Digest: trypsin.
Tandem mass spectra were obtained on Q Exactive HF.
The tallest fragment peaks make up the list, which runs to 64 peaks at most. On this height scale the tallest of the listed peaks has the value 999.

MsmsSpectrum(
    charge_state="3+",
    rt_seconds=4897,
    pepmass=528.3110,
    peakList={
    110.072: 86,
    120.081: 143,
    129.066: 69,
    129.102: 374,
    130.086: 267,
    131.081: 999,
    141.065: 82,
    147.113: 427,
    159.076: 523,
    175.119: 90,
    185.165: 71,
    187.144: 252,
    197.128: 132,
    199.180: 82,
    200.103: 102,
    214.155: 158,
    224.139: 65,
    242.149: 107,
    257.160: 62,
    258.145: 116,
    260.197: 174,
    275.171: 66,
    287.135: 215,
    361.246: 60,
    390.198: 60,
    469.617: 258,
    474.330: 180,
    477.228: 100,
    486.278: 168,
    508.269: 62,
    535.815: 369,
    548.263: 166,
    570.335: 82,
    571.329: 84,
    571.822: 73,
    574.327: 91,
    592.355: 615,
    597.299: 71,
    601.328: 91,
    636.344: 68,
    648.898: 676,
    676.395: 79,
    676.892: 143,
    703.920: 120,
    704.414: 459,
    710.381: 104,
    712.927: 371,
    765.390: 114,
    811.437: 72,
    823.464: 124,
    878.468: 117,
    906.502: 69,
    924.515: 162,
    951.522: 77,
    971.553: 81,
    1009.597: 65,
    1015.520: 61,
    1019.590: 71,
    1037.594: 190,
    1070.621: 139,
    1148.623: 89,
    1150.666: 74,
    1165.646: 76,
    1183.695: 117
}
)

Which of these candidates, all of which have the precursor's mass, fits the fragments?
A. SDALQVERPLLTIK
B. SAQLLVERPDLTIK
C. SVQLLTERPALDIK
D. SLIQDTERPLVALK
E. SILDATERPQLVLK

(B)

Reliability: almost certain
Assigned peaks: 147.113 y(1)+ +K, 260.197 y(2)+ +I, 361.246 y(3)+ +T, 474.330 y(4)+ +L, 971.553 y(8)+, 486.278 y(8)++, 1070.621 y(9)+ +V, 535.815 y(9)++, 1183.695 y(10)+ +L, 592.355 y(10)++, 648.898 y(11)++ +L, 712.927 y(12)++ +Q, 159.076 b(2)+ +SA, 287.135 b(3)+ +Q, 129.102 y(1)-H2O+, 130.086 y(1)-NH3+, 703.920 y(12)-H2O++, 704.414 y(12)-NH3++, 141.065 b(2)-H2O+, 131.081 a(2)+, 200.103 int. AQ, 214.155 int. QL-CO, 242.149 int. QL